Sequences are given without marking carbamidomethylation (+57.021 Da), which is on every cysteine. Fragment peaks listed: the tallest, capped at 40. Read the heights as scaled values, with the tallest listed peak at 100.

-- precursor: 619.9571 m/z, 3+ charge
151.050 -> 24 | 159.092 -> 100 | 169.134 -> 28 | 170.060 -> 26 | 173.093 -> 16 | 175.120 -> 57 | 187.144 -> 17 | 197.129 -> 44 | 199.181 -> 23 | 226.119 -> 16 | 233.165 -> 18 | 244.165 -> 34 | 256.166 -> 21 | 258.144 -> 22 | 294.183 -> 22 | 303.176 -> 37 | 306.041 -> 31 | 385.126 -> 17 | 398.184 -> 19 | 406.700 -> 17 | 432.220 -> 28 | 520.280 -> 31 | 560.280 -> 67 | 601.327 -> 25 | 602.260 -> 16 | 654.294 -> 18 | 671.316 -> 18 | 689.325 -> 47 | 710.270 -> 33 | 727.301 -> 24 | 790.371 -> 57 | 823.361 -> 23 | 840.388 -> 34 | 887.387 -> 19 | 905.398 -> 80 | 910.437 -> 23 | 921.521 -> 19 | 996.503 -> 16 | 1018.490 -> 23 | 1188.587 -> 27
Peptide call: WSCHVGLLDTEQEQR (prob. 99%)
Mods: only the fixed ones
Mass error: +1.0 ppm
Explained intensity: 51%
Neutral mass: 1856.849 Da
Order not shown by the fragments: W1-V5
Fragment annotation: 159.092 = imm W; 905.398 = y7; 560.280 = y4; 175.120 = y1; 790.371 = y6; 689.325 = y5; 303.176 = y2; 840.388 = b7; 432.220 = y3; 1188.587 = y10; 727.301 = b6; 1018.490 = y8; 887.387 = y7-H2O; 671.316 = y5-H2O

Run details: The analysed material came from Bombyx mori. The sample: material: whole animal; time: pupa, day 3 post-pupation; stage: pupa. Proteolytic enzyme: trypsin. Setup: Orbitrap Exploris 480, HCD.